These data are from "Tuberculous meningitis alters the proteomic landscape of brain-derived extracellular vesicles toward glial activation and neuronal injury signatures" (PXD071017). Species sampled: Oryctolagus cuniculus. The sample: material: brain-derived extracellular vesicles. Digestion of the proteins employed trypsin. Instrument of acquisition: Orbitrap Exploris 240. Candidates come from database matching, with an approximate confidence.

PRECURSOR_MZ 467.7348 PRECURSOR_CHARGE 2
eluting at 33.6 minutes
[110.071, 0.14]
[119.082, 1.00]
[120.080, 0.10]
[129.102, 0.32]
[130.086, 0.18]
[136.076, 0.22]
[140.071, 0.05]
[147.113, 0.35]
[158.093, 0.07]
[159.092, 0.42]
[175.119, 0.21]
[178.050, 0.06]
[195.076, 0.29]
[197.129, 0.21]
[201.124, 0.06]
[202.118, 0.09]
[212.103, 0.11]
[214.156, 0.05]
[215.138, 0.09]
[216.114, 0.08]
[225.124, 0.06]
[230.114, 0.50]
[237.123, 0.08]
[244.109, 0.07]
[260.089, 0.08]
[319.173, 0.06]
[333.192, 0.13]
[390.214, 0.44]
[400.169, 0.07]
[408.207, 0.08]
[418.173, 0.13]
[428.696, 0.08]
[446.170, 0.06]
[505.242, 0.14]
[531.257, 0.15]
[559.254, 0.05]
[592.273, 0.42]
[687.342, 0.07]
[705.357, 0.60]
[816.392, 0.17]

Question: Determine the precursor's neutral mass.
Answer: 933.455 Da, the result of (m/z minus 1.00728) times 2.

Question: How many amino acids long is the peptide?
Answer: Residue count: 8.

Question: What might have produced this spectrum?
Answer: TQLSDGWK
Reliability: 99%

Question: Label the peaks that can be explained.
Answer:
m/z 129.102: y_1-18
m/z 130.086: y_1-17
m/z 147.113: y_1
m/z 159.092: imm. W
m/z 201.124: internal-LS
m/z 202.118: a_2
m/z 212.103: b_2-18
m/z 216.114: internal-GW-28
m/z 230.114: b_2
m/z 244.109: internal-GW
m/z 260.089: internal-SDG
m/z 333.192: y_2
m/z 390.214: y_3
m/z 408.207: y_7-18^2+
m/z 446.170: internal-SDGW
m/z 505.242: y_4
m/z 592.273: y_5
m/z 687.342: y_6-18
m/z 705.357: y_6
m/z 816.392: y_7-17

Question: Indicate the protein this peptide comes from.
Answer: Contactin-1 (CNTN1, G1SX46), residues 643 to 650.

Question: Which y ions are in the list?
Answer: y1, y2, y3, y4, y5 and y6.